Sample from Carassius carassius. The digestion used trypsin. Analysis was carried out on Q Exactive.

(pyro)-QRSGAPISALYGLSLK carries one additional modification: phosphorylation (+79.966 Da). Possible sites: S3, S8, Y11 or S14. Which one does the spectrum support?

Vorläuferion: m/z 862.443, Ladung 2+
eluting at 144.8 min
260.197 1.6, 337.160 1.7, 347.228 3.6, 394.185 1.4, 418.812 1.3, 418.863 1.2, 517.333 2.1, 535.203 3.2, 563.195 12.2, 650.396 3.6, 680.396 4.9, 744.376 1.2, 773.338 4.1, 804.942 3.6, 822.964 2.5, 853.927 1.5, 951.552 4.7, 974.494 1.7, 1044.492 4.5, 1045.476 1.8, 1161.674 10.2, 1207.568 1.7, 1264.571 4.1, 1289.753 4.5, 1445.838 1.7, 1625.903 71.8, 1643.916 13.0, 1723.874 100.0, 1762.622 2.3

What is seen for b5 at 563.195, y9 at 951.552 and y11 at 1161.674 fits S3 and does not fit S8. Ion(s) b5 at 563.195, y6 at 680.396 and y11 at 1161.674: match for S3, no match for Y11. Agreement with b5 at 563.195, y6 at 680.396 and y11 at 1161.674 is found for S3 but not for S14. The modification is placed on S3, which gives (pyro)-QRS(ph)GAPISALYGLSLK.

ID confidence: 0.99
Explained peaks:
prec: 1723.874
b5: 563.195
y11: 1161.674
y6: 680.396
y9: 951.552
y13: 1289.753
b10: 1044.492
b7: 773.338
b12: 1264.571
y3: 347.228
a5: 535.203
y5: 517.333
b11: 1207.568
b3-H3PO4: 337.160
y2: 260.197
prec-NH3^2+: 853.927
b4-H3PO4: 394.185